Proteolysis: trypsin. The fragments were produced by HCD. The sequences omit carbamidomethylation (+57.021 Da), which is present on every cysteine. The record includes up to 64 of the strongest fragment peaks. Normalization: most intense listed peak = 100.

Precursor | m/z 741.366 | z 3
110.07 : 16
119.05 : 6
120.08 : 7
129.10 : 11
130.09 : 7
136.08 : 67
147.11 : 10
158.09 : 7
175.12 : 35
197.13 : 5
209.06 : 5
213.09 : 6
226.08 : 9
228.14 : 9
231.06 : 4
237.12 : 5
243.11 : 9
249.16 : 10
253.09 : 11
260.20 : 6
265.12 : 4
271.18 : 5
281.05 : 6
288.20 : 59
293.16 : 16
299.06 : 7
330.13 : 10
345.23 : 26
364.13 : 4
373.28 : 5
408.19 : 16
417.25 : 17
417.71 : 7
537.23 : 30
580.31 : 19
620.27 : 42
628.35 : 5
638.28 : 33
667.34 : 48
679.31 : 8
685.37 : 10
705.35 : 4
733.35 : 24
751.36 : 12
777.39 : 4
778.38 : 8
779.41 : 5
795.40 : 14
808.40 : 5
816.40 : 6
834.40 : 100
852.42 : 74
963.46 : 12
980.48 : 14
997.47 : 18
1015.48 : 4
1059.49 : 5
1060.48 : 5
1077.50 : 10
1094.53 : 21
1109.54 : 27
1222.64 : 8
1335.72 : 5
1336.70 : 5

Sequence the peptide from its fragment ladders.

The precursor, m/z 741.366 with charge state 3+, has neutral mass 2221.076 Da.

y-ion series, C-terminus onward, starting at 19.018 (water plus a proton):
y1 175.12: +156.10 = R
y2 288.20: +113.08 = L/I
y3 417.25: +129.05 = E
y4 580.31: +163.06 = Y
y5 667.34: +87.03 = S
y6 795.40: +128.06 = Q
y8 980.48: +185.08 = tentatively A + N, or G + Q, order unknown
y9 1094.53: +114.05 = N
Between the last y ion and the whole peptide (MH+): 1127.55 = a stretch of undetermined residues

The b series is read from the N-terminus and starts from a proton (1.007):
b ion 293.16: +292.15 = a stretch of undetermined residues
b ion 408.19: +115.03 = D
b ion 537.23: +129.04 = E
b ion 638.28: +101.05 = T
b ion 751.36: +113.08 = L/I
b ion 852.42: +101.06 = T
b ion 1015.48: +163.06 = Y

b 1015.48 plus y 1094.53 differs from the neutral mass plus two protons by 113.08 = L/I

These singly charged ions give only part of the sequence: [292.15]DETLTYLN[185.08]QSYELR. Any L could be I.

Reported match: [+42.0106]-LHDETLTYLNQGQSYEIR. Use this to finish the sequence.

292.15 = [+42.0106]-LH (calculated 292.154)
185.08 = QG (calculated 185.080)
The peptide's calculated mass is 2221.065 Da.

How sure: secure, 99%
Ions assigned: 175.12 y1 | 288.20 y2 | 417.25 y3 | 580.31 y4 | 667.34 y5 | 795.40 y6 | 980.48 y8 | 1094.53 y9 | 293.16 b2 | 408.19 b3 | 537.23 b4 | 638.28 b5 | 751.36 b6 | 852.42 b7 | 1015.48 b8 | 778.38 b13++ | 158.09 y1-NH3 | 271.18 y2-NH3 | 777.39 y6-H2O | 963.46 y8-NH3 | 1077.50 y9-NH3 | 620.27 b5-H2O | 733.35 b6-H2O | 834.40 b7-H2O | 417.71 b7-H2O++ | 997.47 b8-H2O | 705.35 b12-H2O++ | 228.14 int(LN) | 237.12 int(TY-CO) | 243.11 int(NQ) | 253.09 int(HD) | 265.12 int(TY) | 110.07 immonium H | 136.08 immonium Y